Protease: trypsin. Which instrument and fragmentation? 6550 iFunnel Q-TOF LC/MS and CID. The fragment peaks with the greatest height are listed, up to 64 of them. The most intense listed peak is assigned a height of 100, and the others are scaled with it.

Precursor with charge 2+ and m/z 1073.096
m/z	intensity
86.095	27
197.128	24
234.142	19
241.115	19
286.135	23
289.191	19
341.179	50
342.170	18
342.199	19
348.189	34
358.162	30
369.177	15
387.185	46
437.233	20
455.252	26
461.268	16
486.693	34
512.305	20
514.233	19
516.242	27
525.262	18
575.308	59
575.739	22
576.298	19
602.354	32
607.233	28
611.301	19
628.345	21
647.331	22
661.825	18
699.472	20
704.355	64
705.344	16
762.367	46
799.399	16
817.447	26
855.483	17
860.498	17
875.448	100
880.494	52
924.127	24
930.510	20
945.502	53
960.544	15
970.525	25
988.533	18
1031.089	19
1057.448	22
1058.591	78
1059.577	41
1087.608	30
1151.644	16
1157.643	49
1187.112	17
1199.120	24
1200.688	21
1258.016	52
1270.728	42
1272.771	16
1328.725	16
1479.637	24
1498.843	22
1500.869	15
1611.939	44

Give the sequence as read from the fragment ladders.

Neutral mass 2144.177 Da (precursor m/z 1073.096, 2+).

y series read C-terminus first; origin at water plus a proton (19.018):
y2 234.142: +215.124 = tentatively K + S, order unknown
y3 348.189: +114.047 = N
y4 461.268: +113.079 = L/I
y5 575.308: +114.040 = N
y6 704.355: +129.047 = E
y7 817.447: +113.092 = L/I
y8 945.502: +128.055 = Q
y9 1058.591: +113.089 = L/I
y10 1157.643: +99.052 = V
y11 1270.728: +113.085 = L/I
y13 1498.843: +228.115 = tentatively D + L/I, or E + V, order unknown
y14 1611.939: +113.096 = L/I
How far from the last y ion to MH+? 533.25 = a gap that this step does not resolve

Starting from a proton (1.007), the b series reads from the N-terminus:
b? 286.135: +285.128 = tentatively E + R, order unknown
b? 387.185: +101.050 = T
b? 647.331: +260.146 = tentatively F + L/I, order unknown
b? 762.367: +115.036 = D
b? 875.448: +113.081 = L/I
b? 988.533: +113.085 = L/I
b? 1087.608: +99.075 = V
b? 1200.688: +113.080 = L/I

The complement of y 1611.939 lies 147.07 from b 387.185: F

Combined: <gap 285.128>TFLDLLVLQLENLN<gap 215.124>. These steps give only the mass of each gap. Mass does not tell L from I, so L stands for either.

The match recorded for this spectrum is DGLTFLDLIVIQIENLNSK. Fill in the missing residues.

The gap of 285.128 is DGL, calculated 285.132.
The gap of 215.124 is SK, calculated 215.127.
Whole peptide: calculated 2144.173 Da, measured 2144.177.

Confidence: secure, 99%
Assignments:
86.095 imm(L/I)
234.142 y2
286.135 b3
342.199 int. LDL
348.189 y3
369.177 b4-H2O
387.185 b4
461.268 y4
516.242 b5-H2O
575.308 y5
647.331 b6
704.355 y6
762.367 b7
817.447 y7
875.448 b8
930.510 y16 2+
945.502 y8
960.544 a9
970.525 b9-H2O
988.533 b9
1058.591 y9
1087.608 b10
1157.643 y10
1200.688 b11
1270.728 y11
1328.725 b12
1498.843 y13
1611.939 y14